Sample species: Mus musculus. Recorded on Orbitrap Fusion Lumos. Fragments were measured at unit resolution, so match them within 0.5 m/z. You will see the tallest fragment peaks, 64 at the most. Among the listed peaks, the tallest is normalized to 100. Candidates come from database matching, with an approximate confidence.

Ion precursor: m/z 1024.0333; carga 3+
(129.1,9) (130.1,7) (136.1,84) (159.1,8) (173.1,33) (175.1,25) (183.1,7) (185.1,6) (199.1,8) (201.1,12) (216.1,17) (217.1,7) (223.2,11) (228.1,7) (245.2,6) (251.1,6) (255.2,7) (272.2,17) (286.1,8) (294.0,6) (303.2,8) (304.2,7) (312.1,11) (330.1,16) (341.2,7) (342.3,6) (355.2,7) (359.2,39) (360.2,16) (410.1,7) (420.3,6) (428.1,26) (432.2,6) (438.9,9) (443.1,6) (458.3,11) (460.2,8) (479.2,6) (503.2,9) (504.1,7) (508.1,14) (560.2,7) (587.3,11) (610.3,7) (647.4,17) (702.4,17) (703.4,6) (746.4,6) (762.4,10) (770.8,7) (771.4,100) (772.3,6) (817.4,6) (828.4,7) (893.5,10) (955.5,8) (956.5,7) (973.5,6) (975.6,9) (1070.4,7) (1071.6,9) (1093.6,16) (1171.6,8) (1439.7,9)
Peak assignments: no assignments
Peptide: unidentified